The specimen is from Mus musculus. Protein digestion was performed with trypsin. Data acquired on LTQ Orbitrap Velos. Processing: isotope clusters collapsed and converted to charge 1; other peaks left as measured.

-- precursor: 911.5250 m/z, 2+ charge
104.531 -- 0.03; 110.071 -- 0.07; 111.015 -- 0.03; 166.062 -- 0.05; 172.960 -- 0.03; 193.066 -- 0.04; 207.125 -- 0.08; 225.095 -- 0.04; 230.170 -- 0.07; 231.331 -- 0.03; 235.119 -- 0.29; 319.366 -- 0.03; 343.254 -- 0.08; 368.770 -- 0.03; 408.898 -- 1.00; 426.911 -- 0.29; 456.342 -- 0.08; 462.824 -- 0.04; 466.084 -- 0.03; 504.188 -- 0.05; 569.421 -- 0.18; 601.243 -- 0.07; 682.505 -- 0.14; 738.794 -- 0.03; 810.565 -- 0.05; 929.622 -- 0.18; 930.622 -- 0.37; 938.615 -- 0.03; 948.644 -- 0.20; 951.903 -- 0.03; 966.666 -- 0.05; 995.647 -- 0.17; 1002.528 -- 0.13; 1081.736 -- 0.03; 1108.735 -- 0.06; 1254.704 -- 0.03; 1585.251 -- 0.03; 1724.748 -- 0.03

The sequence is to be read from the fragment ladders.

The precursor's neutral mass is 1821.035 Da, given m/z 911.5250 and charge 2+.

y series | from C-terminus | start H2O + H+ (19.018):
y1 193.066: +174.048 = C(+71.04)
y(n) 504.188: +311.122 = possibly C(+71.04) + H
y(n) 601.243: +97.055 = P
The last y ion falls 1220.80 short of MH+, which corresponds to an unread stretch

Starting from a proton (1.007), the b series reads from the N-terminus:
b1 343.254: +342.247 = L/I with the terminal +229.16
b2 456.342: +113.088 = L/I
b3 569.421: +113.079 = L/I
b4 682.505: +113.084 = L/I
b5 810.565: +128.060 = Q
b6 938.615: +128.050 = Q
b7 995.647: +57.032 = G
b8 1108.735: +113.088 = L/I

Joining the ladders at b 1108.735 and y 601.243: 113.07 = L/I

The steps fix [+229.1629]-LLLLQQGLLP{311.122}C[+71.0371], where a mass stands for residues that they leave open. L stands for leucine or isoleucine, which have the same mass.

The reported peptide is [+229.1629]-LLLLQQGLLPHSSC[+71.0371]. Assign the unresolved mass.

311.122: HSS, 311.123 by calculation
The peptide's calculated mass is 1821.039 Da.

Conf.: secure, 99%
Assignments: y1 = 193.066, y4 = 504.188, y5 = 601.243, b1 = 343.254, b2 = 456.342, b3 = 569.421, b4 = 682.505, b5 = 810.565, b6 = 938.615, b7 = 995.647, b8 = 1108.735, imm. H = 110.071, tag ion = 230.170